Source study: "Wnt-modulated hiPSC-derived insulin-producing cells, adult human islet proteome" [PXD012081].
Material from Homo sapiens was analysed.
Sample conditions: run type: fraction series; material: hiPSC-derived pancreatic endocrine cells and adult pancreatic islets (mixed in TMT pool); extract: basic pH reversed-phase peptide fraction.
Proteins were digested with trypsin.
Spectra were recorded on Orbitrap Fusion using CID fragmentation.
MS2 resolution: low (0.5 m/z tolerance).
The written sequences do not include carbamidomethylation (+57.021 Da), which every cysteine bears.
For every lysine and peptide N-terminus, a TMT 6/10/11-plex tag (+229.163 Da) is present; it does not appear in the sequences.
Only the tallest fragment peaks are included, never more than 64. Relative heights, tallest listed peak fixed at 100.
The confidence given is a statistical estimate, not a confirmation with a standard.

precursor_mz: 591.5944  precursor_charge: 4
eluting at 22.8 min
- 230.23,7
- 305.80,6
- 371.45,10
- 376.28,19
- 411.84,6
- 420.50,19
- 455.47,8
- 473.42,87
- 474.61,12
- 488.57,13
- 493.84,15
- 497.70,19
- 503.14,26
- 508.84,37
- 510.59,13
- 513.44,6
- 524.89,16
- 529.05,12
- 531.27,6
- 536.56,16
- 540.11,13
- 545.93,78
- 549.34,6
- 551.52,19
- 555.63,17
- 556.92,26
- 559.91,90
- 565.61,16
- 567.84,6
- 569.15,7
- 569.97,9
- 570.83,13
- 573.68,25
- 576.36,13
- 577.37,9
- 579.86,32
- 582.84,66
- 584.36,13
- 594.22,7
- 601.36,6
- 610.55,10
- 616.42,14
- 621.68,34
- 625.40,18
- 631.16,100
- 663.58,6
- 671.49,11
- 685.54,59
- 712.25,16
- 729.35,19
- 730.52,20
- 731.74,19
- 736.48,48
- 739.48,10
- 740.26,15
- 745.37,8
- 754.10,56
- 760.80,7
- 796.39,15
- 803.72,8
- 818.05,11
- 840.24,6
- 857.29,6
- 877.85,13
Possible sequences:
* GPKPAFGQQHQQQPK (0.99)
Calculated mass: 2362.3478 Da | Precursor mass error: +0.3 ppm | Backbone bonds with an ion: 9 of 14 | Measured neutral mass: 2362.348 Da | Order not fixed by the main ion series: G1-K3, P4-F6, G7-Q8
Fragment assignments: 371.45 [b3²⁺]; 376.28 [y1]; 473.42 [y2]; 474.61 [y2+i]; 529.05 [b6²⁺]; 545.93 [b11³⁺]; 584.36 [y3-NH3]; 601.36 [y3]; 621.68 [b8²⁺]; 631.16 [b13³⁺]; 685.54 [b9²⁺]; 729.35 [y4]; 754.10 [b10²⁺]; 818.05 [b11²⁺]